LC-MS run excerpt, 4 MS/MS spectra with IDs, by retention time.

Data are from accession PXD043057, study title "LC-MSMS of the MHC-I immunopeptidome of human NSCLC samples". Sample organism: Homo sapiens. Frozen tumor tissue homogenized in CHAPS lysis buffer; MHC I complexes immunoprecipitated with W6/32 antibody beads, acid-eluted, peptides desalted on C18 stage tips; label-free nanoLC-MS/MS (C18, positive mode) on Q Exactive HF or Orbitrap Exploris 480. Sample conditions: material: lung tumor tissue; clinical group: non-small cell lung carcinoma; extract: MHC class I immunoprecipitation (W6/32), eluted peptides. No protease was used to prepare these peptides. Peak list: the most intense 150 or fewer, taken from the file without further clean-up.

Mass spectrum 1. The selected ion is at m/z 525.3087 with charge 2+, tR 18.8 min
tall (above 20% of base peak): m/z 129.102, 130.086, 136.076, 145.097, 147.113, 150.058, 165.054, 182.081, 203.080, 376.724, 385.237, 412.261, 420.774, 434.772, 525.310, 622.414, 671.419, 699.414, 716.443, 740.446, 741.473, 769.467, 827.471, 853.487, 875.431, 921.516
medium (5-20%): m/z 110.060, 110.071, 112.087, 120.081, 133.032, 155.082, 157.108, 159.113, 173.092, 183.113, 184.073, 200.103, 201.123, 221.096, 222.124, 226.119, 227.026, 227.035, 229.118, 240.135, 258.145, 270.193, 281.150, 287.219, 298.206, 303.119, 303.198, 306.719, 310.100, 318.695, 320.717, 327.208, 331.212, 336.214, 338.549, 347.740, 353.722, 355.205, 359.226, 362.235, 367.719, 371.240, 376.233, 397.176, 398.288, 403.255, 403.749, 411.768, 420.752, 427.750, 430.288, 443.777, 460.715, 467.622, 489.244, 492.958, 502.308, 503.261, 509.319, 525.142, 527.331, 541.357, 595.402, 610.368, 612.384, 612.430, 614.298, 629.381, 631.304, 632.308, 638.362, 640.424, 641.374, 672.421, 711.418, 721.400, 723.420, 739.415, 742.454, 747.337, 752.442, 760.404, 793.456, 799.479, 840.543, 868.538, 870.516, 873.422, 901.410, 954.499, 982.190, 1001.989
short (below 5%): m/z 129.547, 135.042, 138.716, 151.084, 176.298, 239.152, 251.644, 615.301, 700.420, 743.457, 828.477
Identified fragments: 182.081 (y1 +Y), 281.150 (y2 +V), 793.456 (y6), 921.516 (y7 +Q), 541.357 (b4), 640.424 (b5 +V), 320.717 (b5^2), 769.467 (b6 +E), 385.237 (b6^2), 868.538 (b7 +V), 434.772 (b7^2), 239.152 (b2-H2O), 240.135 (b2-NH3), 622.414 (b5-H2O), 752.442 (b6-NH3), 376.233 (b6-H2O^2), 376.724 (b6-NH3^2), 612.430 (a5), 741.473 (a6), 840.543 (a7), 525.310 (p^2), 112.087 (R-NH3 immonium), 136.076 (Y immonium)
ID: KQRKVEVY (99%)
Chemical formula: C47H80N14O13
Species: Homo sapiens
Further peaks fit a co-eluting peptide: RIKETAQAM, 2+, precursor 524.28. Ions: 150.058 (y1), 221.096 (y2), 270.193 (b2), 398.288 (b3), 527.331 (b4), 699.414 (b6), 827.471 (b7)

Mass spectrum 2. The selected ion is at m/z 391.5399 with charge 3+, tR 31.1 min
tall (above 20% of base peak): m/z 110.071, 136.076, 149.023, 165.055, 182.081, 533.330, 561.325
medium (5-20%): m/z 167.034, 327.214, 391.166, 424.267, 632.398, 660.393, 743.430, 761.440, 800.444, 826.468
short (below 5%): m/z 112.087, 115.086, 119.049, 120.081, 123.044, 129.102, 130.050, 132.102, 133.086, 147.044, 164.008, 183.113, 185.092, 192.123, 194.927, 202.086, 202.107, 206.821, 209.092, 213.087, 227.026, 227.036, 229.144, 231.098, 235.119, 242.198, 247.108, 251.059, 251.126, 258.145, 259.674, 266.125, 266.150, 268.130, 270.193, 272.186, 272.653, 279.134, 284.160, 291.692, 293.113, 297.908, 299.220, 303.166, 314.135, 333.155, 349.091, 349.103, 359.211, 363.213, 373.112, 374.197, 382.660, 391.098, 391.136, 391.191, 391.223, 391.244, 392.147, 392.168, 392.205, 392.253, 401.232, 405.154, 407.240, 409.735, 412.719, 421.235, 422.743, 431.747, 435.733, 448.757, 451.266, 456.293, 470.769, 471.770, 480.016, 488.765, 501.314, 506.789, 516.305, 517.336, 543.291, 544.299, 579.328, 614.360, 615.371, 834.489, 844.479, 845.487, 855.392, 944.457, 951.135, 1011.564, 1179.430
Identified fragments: 182.081 (y1 +Y), 270.193 (b2 +RL), 327.214 (b3 +G), 424.267 (b4 +P), 561.325 (b5 +H), 660.393 (b6 +V), 761.440 (b7 +T), 431.747 (b8^2 +T), 293.113 (y2-H2O), 407.240 (b4-NH3), 272.653 (b5-NH3^2), 743.430 (b7-H2O), 844.479 (b8-H2O), 422.743 (b8-H2O^2), 242.198 (a2), 299.220 (a3), 533.330 (a5), 632.398 (a6), 213.087 (int. TE-H2O), 231.098 (int. TE), 235.119 (int. PH), 110.071 (H immonium), 112.087 (R-NH3 immonium), 136.076 (Y immonium), 845.487 (b8-H2O isotope)
ID: RLGPHVTTEY (99%)
Chemical formula: C52H81N15O16
Species: Homo sapiens

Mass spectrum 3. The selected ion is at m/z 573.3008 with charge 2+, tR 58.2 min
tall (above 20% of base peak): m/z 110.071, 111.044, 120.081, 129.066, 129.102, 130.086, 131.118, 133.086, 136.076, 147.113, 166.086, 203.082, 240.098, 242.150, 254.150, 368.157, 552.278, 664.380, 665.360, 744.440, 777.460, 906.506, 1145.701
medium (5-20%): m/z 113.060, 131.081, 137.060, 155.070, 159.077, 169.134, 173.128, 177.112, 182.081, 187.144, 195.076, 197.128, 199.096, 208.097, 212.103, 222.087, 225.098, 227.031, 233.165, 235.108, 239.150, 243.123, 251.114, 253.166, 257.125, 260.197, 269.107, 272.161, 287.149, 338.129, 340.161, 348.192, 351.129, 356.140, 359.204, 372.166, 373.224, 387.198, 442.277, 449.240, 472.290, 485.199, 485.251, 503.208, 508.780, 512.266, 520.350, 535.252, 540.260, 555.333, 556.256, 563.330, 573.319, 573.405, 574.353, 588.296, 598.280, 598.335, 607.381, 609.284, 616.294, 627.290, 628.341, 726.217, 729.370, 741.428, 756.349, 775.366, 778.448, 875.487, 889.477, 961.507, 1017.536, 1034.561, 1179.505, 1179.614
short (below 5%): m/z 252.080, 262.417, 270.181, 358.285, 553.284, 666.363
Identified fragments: 166.086 (y1 +F), 552.278 (y4 +RET), 665.360 (y5 +I), 778.448 (y6 +I), 906.506 (y7 +Q), 1034.561 (y8 +Q), 240.098 (b2 +[Gln->pyro-Glu]-QQ), 368.157 (b3 +Q), 535.252 (y4-NH3), 889.477 (y7-NH3), 1017.536 (y8-NH3), 508.780 (y8-H2O^2), 222.087 (b2-H2O), 351.129 (b3-NH3), 212.103 (a2), 340.161 (a3), 387.198 (int. RET), 120.081 (F immonium), 553.284 (y4 isotope), 666.363 (y5 isotope)
ID: [Gln->pyro-Glu]-QQQIIRETF (99%)
Chemical formula: C51H80N14O16
Species: Homo sapiens
Further peaks fit a co-eluting peptide: ASLMHSFILK, 2+, precursor 573.82. Ions: 147.113 (y1), 159.077 (b2), 260.197 (y2), 272.161 (b3), 520.350 (y4), 540.260 (b5), 607.381 (y5), 627.290 (b6), 744.440 (y6), 875.487 (y7)

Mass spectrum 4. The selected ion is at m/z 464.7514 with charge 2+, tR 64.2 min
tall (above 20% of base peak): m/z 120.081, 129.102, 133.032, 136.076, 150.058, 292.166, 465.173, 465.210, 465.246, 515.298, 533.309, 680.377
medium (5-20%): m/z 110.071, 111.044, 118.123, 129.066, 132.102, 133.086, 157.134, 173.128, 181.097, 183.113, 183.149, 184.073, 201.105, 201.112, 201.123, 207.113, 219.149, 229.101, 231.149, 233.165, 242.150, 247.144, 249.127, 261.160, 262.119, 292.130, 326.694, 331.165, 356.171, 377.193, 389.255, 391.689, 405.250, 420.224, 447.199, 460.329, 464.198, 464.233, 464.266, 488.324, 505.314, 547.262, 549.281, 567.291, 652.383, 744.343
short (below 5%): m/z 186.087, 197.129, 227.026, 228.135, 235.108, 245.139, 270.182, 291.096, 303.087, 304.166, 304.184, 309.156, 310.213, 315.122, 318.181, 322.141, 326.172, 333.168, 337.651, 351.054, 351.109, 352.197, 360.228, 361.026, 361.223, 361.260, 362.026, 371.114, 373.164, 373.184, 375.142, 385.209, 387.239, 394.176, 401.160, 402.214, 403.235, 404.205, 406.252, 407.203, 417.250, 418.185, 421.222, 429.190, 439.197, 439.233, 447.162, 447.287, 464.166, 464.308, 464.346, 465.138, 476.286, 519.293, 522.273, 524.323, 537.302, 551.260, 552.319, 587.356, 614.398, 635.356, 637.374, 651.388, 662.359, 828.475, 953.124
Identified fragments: 150.058 (y1 +M), 249.127 (y2 +V), 637.374 (y5 +KIF), 129.066 (b2 +GA), 292.130 (b3 +Y), 420.224 (b4 +K), 533.309 (b5 +I), 680.377 (b6 +F), 402.214 (b4-H2O), 515.298 (b5-H2O), 505.314 (a5), 652.383 (a6), 360.228 (int. IFV), 389.255 (int. KIF), 405.250 (int. YKI), 476.286 (int. AYKI), 488.324 (int. KIFV), 552.319 (int. YKIF), 120.081 (F immonium), 136.076 (Y immonium), 406.252 (int. YKI isotope)
ID: GAYKIFVM (90%); KYQFLVM (10%)
Different peptides fit this precursor.
Chemical formula: C45H69N9O10S
Species: Homo sapiens